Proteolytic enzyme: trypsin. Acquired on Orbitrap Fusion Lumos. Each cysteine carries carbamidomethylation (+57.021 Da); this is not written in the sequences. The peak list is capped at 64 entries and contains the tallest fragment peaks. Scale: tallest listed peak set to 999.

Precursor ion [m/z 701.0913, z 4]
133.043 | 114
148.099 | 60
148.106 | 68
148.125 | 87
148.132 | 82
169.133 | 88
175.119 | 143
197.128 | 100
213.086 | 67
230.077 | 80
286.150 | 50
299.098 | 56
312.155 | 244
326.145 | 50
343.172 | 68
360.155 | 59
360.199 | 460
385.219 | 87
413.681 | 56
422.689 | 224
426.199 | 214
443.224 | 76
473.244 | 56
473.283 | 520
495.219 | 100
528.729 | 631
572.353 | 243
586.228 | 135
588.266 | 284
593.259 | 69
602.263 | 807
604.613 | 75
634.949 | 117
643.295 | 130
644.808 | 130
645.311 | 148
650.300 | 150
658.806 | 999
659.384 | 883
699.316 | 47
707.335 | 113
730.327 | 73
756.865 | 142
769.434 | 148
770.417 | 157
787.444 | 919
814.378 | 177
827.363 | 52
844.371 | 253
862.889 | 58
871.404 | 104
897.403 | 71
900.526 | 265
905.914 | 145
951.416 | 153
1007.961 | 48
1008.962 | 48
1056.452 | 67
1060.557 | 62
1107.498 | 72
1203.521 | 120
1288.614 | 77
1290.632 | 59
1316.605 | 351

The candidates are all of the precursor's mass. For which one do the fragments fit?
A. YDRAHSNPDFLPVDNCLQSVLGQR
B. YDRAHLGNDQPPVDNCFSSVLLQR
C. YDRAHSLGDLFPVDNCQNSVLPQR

Final answer: A, YDRAHSNPDFLPVDNCLQSVLGQR.

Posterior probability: 99%
Assigned peaks: b(11)^2 = 658.806; y(7) = 787.444; y(6) = 659.384; b(10)^2 = 602.263; b(9)^2 = 528.729; y(4) = 473.283; y(3) = 360.199; b(11) = 1316.605; y(8) = 900.526; b(7) = 844.371; int(PVD) = 312.155; y(5) = 572.353; b(7)^2 = 422.689; int(PVDN) = 426.199; b(14)^2 = 814.378; y(7)-NH3 = 770.417; b(16)^2 = 951.416; y(7)-H2O = 769.434; y(1) = 175.119; b(13)^2 = 756.865; int(PVDNC) = 586.228; b(5) = 643.295; b(10) = 1203.521; immonium C(cam) = 133.043; b(12)^2 = 707.335; b(15)^2 = 871.404; int(PV) = 197.128; int(PV-CO) = 169.133; y(7)-H2O^2 = 385.219; int(DN) = 230.077; a(11) = 1288.614; b(6) = 730.327; b(10)-H2O^2 = 593.259; y(3)-NH3 = 343.172; b(9) = 1056.452; int(PD) = 213.086; y(9) = 1060.557; int(PDF) = 360.155; b(15)-NH3^2 = 862.889; b(7)-H2O^2 = 413.681; y(2)-NH3 = 286.150; b(17)^2 = 1007.961; int(PVDNCL) = 699.316